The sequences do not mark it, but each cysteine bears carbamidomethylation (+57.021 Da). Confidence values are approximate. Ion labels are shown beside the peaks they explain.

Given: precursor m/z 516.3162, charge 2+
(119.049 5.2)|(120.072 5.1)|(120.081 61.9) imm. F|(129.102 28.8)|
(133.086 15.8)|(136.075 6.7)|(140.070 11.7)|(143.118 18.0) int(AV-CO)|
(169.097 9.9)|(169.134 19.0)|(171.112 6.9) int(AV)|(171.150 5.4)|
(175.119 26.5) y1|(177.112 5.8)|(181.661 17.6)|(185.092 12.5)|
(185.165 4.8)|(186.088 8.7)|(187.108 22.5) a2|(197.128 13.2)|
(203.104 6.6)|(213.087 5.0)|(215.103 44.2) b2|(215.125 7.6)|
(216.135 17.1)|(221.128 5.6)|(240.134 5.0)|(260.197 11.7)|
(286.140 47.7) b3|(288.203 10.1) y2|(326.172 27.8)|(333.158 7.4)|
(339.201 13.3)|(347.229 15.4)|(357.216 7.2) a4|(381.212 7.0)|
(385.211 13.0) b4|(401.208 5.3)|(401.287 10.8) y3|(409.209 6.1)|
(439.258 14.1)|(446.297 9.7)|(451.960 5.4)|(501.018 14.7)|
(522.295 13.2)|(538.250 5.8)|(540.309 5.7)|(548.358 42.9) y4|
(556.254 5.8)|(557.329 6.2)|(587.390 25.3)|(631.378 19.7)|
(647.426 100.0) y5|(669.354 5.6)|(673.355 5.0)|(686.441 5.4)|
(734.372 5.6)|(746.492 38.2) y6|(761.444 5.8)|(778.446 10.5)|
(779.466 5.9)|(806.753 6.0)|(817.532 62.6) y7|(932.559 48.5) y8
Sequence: VDAVVFLLR
How sure: confident
PTMs: none
Formula: C49H82N12O12
Theoretical neutral mass: 1030.6175 Da
Error: +0.3 ppm
Intensity explained: 54%
Protein: Isoniazid-induced protein IniC (iniC, P9WJ95)
Protein's organism: Mycobacterium tuberculosis
Neutral mass: 1030.618 Da
Stretches of unproven order: none
Probable co-eluting peptide: ETPVELTFGQVSKI [z=3] - 260.197 [y2] | 347.229 [y3] | 446.297 [y4] | 631.378 [y6] | 778.446 [y7]

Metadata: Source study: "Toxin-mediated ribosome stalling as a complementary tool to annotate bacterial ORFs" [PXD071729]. The material is from Mycobacterium tuberculosis H37Rv. Digestion was done with trypsin. MS used: Orbitrap Eclipse.